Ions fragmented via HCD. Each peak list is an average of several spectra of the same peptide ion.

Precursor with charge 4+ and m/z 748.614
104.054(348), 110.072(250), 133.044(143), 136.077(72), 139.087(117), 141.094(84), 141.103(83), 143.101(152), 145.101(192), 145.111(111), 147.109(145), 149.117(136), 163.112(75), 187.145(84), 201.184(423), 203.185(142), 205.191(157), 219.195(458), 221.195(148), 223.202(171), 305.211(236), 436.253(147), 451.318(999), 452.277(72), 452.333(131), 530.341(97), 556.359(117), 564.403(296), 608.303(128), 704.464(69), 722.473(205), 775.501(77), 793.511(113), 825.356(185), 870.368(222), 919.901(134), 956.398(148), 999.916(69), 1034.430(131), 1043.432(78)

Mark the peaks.
| m/z | ion |
|---|---|
| 451.318 | y1 |
| 104.054 | M immonium |
| 564.403 | y2 |
| 110.072 | H immonium |
| 305.211 | whole tag |
| 870.368 | b13++ |
| 722.473 | y4 |
| 825.356 | b5 |
| 956.398 | b6 |
| 436.253 | b1 |
| 133.044 | C(cam) immonium |
| 919.901 | b14++ |
| 1034.430 | b16-H2O++ |
| 608.303 | b3 |
| 793.511 | y5 |
| 1043.432 | b16++ |
| 775.501 | y5-H2O |
| 999.916 | b15++ |
| 704.464 | y4-H2O |

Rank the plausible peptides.
[iTRAQ8plex]-MGDGC[Carbamidomethyl]MMEGISHEVC[Carbamidomethyl]SLAGTLK[iTRAQ8plex]
Assignment confidence: 0.99
Other possibilities: n/a

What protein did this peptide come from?
Transketolase 1 (tktA, P27302), residues 153 to 174.

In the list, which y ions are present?
y1, y2, y4 and y5.

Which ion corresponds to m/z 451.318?
The signal at m/z 451.318 corresponds to y1, namely the last residue (K), charge 1+.